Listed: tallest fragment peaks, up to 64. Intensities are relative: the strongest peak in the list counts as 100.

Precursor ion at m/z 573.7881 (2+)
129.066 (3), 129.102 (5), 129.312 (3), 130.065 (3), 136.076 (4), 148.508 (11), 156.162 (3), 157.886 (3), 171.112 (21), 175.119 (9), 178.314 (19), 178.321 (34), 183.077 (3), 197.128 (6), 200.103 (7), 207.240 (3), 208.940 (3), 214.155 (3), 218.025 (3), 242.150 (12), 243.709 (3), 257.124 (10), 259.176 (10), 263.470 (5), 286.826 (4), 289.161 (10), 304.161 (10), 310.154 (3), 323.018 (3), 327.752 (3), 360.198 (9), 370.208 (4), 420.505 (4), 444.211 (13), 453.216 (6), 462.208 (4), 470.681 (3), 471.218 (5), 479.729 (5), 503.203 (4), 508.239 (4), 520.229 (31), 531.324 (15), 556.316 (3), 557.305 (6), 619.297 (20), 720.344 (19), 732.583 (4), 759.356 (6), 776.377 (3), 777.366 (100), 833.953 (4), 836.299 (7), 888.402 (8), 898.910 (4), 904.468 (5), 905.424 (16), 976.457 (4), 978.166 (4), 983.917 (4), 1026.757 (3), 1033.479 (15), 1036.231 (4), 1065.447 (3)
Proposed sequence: LGAQGTVC[Carbamidomethyl]AGGR
Confidence: confident
Alternative assignments: n/a
PTMs: carbamidomethylation on C8 | Elemental formula: C45H79N17O16S | Monoisotopic mass: 1145.5611 Da | Intensity explained: 60% | Bonds covered: 10 of 11 | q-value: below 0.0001 | Precursor neutral mass: 1145.562 Da | Order not shown by the fragments: none
Fragment annotation: 777.366 = y8 | 520.229 = y5 | 171.112 = b2 | 619.297 = y6 | 720.344 = y7 | 905.424 = y9 | 1033.479 = y11 | 444.211 = y9-H2O++ | 242.150 = b3 | 289.161 = y3 | 257.124 = internal-GAQ | 360.198 = y4 | 175.119 = y1 | 888.402 = y9-NH3 | 200.103 = internal-AQ | 453.216 = y9++ | 759.356 = y8-H2O | 479.729 = y10-H2O++ | 976.457 = y10 | 503.203 = y5-NH3 | 508.239 = y11-H2O++ | 370.208 = b4 | 214.155 = a3 | 310.154 = y6++ | 129.066 = internal-GA

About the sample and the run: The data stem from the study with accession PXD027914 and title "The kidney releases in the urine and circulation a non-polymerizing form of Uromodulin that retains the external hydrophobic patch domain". Sample details: organism: Homo sapiens; method: Orbitrap Fusion Lumos, trypsin digest, EThcD. Digest: trypsin. The spectra were recorded with HCD fragmentation.